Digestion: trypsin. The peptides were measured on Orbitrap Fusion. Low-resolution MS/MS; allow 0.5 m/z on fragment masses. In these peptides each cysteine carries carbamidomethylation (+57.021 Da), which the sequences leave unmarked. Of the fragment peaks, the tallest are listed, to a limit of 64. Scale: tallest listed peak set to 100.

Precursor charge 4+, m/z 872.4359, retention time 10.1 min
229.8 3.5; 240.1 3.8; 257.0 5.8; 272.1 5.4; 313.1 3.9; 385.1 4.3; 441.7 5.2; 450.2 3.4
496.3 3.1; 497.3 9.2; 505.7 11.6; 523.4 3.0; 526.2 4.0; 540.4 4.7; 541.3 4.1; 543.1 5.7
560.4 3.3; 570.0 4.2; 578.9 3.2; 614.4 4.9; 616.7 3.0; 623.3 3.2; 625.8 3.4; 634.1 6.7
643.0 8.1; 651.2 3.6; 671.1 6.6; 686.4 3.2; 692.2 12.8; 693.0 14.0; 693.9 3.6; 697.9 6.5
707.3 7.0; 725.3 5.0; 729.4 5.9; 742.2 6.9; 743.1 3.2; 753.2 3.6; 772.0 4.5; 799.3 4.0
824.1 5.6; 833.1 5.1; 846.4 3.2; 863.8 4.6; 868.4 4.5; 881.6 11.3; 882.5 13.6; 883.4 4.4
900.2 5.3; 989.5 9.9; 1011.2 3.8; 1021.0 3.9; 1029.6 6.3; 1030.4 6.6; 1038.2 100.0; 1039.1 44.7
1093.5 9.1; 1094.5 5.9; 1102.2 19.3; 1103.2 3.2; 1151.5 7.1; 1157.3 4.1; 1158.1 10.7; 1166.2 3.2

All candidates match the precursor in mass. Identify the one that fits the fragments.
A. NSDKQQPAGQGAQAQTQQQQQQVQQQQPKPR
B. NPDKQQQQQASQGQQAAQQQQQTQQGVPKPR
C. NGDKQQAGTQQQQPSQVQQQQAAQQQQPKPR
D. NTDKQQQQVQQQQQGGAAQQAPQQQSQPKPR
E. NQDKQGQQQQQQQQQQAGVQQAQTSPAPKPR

Candidate C. Matched b and y ions per candidate: 10 for A, 9 for B, 23 for C, 6 for D and 5 for E.

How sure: 0.99
Fragment assignments: 497.3 [y4] | 753.2 [y6 +QQ] | 881.6 [y7 +Q] | 1151.5 [y10 +AAQ] | 989.5 [y17²⁺] | 1038.2 [y18²⁺ +P] | 1102.2 [y19²⁺ +Q] | 1166.2 [y20²⁺ +Q] | 543.1 [b5] | 671.1 [b6 +Q] | 742.2 [b7 +A] | 799.3 [b8 +G] | 900.2 [b9 +T] | 643.0 [b12²⁺ +QQQ] | 526.2 [b5-NH3] | 725.3 [b7-NH3] | 505.7 [y8²⁺ or b10-H2O²⁺] | 1093.5 [y19-NH3²⁺ or y19-H2O²⁺] | 743.1 [b7 M+1]